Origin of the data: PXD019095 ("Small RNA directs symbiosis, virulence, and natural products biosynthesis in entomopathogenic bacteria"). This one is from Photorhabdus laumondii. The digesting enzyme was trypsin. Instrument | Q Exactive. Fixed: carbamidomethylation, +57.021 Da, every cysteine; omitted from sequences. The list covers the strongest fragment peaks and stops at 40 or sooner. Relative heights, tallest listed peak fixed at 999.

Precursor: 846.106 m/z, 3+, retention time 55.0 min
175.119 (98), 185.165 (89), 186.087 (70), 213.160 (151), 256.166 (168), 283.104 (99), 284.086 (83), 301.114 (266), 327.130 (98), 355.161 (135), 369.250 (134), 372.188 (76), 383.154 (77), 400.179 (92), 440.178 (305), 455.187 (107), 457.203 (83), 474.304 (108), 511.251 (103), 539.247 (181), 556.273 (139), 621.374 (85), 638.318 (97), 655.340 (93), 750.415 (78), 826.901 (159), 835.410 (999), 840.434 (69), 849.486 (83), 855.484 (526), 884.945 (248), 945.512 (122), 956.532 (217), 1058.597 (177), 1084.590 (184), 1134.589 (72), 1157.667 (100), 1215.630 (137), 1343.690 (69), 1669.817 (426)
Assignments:
y1 +R 175.119
y4 +SVL 474.304
y5 +F 621.374
y7 +PH 855.484
y8 +T 956.532
y9 +Q 1084.590
y10 +M 1215.630
y11 +Q 1343.690
y14 +PND 1669.817
y14²⁺ 835.410
y15²⁺ +V 884.945
b2 +QG 186.087
b3 +D 301.114
b4 +V 400.179
b5 +G 457.203
b6 +V 556.273
b7 +V 655.340
y14-NH3²⁺ 826.901
b3-H2O 283.104
b3-NH3 284.086
b4-NH3 383.154
b5-NH3 440.178
b6-NH3 539.247
b7-NH3 638.318
b8-H2O 750.415
b9-H2O 849.486
a4 372.188
p-NH3³⁺ 840.434
int VI-CO 185.165
int VI 213.160
int VGV 256.166
int PND 327.130
int GVVI 369.250
int PNDQ 455.187
Leading candidate: QGDVGVVIVPNDQMQTPHFSVLR
Reliability: 0.99
Modifications: none | Chemical formula: C111H178N32O34S | Bonds covered: 16 of 22 | Order not shown by the fragments: Q1-G2, P10-D12, P17-H18, S20-L22